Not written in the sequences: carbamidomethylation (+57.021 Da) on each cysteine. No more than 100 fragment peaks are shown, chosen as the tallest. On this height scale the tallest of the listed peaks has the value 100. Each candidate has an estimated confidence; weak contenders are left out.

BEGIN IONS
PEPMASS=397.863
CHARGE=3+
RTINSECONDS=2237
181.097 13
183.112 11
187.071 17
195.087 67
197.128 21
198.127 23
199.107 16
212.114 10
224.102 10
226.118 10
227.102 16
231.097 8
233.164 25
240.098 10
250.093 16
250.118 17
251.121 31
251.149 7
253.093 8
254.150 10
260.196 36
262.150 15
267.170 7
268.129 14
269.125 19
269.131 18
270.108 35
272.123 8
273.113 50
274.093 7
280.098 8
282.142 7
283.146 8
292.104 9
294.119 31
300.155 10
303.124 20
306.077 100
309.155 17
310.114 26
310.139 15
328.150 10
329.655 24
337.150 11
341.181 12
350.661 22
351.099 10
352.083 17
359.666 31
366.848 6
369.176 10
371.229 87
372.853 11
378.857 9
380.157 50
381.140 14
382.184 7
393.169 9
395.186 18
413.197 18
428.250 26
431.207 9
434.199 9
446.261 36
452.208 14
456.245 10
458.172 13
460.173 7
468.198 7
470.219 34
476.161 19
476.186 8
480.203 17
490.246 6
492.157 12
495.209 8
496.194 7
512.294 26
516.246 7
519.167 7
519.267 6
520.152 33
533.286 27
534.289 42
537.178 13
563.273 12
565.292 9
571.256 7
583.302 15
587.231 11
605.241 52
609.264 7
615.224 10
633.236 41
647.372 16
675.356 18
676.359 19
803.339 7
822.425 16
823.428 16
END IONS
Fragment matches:
ion	m/z
y2 +IK	260.196
y4 +GE	446.261
y9^3	378.857
b2 +GH	195.087
b4 +D[+23.9581]W	520.152
b5 +I	633.236
b7 +IG	803.339
y3-H2O	371.229
y4-H2O	428.250
y8-H2O^2	490.246
b5-H2O	615.224
b7-H2O^2	393.169
a3	306.077
a4	492.157
a5	605.241
internal-IGE-H2O	282.142
internal-IGE	300.155
Top candidate: GHDWIIGEIK with an aluminium ion in place of three protons (+23.958 Da); the site is not settled (confidence 90%)
Source protein: NADH dehydrogenase [ubiquinone] flavoprotein 1, mitochondrial (CTHT_0040970, G0SA46)
Position in protein: 95-104
Protein's organism: Chaetomium thermophilum

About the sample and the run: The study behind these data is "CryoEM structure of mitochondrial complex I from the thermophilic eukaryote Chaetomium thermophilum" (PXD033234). Source organism: Thermochaetoides thermophila. Sample conditions: material: purified mitochondrial complex I. The proteins had been digested by trypsin. Instrument used: Orbitrap Fusion Lumos. Fragmentation used: HCD.